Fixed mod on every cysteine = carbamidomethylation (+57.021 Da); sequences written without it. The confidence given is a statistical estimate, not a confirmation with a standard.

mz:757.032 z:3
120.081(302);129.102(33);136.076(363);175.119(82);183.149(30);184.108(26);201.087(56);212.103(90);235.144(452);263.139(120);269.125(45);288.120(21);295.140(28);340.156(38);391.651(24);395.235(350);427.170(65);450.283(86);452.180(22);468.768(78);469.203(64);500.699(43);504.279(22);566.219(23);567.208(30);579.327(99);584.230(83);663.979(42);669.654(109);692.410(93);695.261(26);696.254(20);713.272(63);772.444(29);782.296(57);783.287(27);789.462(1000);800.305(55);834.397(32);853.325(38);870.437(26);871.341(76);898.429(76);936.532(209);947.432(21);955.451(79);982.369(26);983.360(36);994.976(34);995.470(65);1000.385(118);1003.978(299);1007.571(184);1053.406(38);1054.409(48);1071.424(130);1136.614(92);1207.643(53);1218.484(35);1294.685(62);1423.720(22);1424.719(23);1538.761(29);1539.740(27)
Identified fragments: {"y1 +R": 175.119, "y3 +FK": 450.283, "y4 +E": 579.327, "y5 +L": 692.410, "y6 +P": 789.462, "y6^2": 395.235, "y7 +F": 936.532, "y7^2": 468.768, "y8 +A": 1007.571, "y9 +E": 1136.614, "y10 +A": 1207.643, "y11 +S": 1294.685, "y12 +E": 1423.720, "y13 +D": 1538.761, "y14^2 +E": 834.397, "y16^2 +GA": 898.429, "y17^2 +N": 955.451, "y18^2 +P": 1003.978, "y18^3": 669.654, "b2 +VY": 263.139, "y6-17": 772.444, "y18-18^2": 994.976, "y18-17^2": 995.470, "a2": 235.144, "internal-PN-28": 184.108, "internal-AE": 201.087, "internal-PN": 212.103, "internal-PNG": 269.125, "internal-ESA": 288.120, "internal-PNGAE": 469.203, "internal-PNGAED": 584.230, "imm. F": 120.081, "imm. Y": 136.076, "y12 M+1": 1424.719}
Match: VYPNGAEDESAEAFPLEFKR (0.99)
Measured neutral mass: 2268.074 Da | Residues whose order the peaks leave open: V1-Y2, G5-A6, F18-K19

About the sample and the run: Experimental condition: run type: standard. Method used for fragmentation: HCD. Source: synthetic peptides.